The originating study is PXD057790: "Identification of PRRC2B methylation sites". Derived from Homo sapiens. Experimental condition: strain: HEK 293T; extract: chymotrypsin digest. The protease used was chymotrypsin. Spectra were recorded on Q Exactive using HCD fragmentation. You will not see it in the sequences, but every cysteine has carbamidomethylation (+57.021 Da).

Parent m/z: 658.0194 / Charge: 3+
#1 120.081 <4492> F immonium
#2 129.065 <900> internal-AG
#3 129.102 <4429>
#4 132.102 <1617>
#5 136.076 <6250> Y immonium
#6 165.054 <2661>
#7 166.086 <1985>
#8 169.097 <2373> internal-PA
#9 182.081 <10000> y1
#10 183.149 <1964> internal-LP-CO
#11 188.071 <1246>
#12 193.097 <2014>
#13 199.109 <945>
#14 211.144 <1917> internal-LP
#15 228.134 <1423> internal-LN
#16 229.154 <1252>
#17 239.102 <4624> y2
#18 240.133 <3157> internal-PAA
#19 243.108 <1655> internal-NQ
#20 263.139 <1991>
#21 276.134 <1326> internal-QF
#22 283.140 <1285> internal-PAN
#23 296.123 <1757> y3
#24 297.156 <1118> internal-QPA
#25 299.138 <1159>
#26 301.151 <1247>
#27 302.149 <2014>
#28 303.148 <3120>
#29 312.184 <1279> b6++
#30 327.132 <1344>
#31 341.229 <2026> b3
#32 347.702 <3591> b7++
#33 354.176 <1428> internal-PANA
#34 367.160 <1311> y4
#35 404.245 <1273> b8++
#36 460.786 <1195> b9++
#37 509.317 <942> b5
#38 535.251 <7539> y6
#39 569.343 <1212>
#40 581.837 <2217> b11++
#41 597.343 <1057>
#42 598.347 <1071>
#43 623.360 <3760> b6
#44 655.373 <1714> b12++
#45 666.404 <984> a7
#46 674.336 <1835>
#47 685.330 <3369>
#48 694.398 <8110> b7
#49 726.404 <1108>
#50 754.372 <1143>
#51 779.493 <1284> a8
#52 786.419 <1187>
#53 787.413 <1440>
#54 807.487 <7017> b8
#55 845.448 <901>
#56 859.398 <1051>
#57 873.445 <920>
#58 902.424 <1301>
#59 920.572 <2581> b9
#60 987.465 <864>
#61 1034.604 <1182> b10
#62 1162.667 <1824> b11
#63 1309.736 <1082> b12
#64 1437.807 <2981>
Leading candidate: RALPANAILNQFQPAAGGY (secure)
Molecular formula: C89H138N26O25; Theoretical neutral mass: 1971.0326 Da; Precursor error: +1.9 ppm; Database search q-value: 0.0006; Protein match: Polyadenylate-binding protein 4 (PABPC4, Q13310); Position in protein: 390-408; Order taken from the database: R1-L3, P4-A5, P14-A15